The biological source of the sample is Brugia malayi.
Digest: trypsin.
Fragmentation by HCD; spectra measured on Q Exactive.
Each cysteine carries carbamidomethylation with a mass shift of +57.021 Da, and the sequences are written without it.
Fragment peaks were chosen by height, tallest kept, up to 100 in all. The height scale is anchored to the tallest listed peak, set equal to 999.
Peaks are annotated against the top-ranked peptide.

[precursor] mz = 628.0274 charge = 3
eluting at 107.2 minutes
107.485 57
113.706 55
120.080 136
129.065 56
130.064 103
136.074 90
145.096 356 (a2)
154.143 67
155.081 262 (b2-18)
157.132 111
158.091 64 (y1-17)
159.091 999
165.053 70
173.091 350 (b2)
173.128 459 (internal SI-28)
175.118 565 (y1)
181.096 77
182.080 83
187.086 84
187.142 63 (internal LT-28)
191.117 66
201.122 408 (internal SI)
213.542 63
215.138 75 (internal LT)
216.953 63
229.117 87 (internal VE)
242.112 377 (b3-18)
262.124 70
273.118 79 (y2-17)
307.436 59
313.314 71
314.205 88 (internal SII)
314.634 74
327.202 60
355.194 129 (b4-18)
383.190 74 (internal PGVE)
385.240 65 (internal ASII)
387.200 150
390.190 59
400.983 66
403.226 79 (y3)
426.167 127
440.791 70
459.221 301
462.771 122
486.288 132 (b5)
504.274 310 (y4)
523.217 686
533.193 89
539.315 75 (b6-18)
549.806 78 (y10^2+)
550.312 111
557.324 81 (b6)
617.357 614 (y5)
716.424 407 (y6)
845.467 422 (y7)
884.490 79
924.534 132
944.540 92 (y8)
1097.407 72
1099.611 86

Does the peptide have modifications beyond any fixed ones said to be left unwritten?
Negative.

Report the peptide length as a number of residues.
The peptide has 18 residues.

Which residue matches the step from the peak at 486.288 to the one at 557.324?
gap=71.036; residue=alanine (A); residue mass=71.037

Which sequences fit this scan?
1. TASIIAINPGVEVLTLDR [firm]

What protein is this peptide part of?
cGMP-dependent protein kinase egl-4 (Bma-pkg-1, A0A1U7F0T0), residues 461 to 478; number of other genes with the same peptide: 1.

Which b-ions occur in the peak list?
b2, b5 and b6.